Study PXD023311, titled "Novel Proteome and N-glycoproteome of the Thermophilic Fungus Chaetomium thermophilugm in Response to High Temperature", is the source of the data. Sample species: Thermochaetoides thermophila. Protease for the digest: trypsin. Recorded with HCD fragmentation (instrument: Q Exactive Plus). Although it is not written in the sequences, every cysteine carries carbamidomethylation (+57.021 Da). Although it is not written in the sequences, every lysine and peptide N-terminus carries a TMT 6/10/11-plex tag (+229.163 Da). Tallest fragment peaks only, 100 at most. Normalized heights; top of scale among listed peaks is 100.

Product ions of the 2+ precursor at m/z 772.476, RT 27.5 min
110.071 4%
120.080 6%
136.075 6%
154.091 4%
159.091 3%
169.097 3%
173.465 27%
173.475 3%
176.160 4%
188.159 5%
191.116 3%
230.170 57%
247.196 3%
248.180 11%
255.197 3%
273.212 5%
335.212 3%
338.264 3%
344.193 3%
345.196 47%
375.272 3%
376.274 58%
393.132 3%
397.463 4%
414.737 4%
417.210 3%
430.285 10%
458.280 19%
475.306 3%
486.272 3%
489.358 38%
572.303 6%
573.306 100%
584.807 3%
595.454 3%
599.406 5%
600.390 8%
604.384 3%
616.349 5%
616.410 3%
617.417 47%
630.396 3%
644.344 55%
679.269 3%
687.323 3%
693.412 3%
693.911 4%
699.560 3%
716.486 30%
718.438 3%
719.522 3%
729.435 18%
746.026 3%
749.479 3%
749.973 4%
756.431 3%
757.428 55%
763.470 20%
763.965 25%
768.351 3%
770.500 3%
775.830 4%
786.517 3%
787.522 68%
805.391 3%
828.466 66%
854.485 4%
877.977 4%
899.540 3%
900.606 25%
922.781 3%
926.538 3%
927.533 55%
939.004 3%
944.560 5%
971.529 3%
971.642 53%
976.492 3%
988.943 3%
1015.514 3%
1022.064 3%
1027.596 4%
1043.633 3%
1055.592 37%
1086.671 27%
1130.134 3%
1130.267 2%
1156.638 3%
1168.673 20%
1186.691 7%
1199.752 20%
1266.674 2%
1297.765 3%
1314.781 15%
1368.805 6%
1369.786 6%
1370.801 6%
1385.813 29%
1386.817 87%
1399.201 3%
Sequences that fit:
  DIDAIAVQLK (prob. 99%)
Theoretical neutral mass: 1542.9387 Da; Cleavages seen: 9 of 9; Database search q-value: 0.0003; Source protein: Uncharacterized protein (CTHT_0011220, G0S0U0); Location: 293-302; Taxon: Chaetomium thermophilum
Identified fragments: y1 (376.274) | y2 (489.358) | y3 (617.417) | y4 (716.486) | y5 (787.522) | y6 (900.606) | y7 (971.642) | y8 (1086.671) | y9 (1199.752) | b1 (345.196) | b2 (458.280) | b3 (573.306) | b4 (644.344) | b5 (757.428) | b6 (828.466) | b7 (927.533) | b8 (1055.592) | b9 (1168.673) | y3-H2O (599.406) | y5-NH3 (770.500) | a2 (430.285) | a4 (616.349) | a5 (729.435) | a7 (899.540) | a8 (1027.596) | parent-H2O^2 (763.470) | parent-NH3^2 (763.965) | cleaved tag (230.170)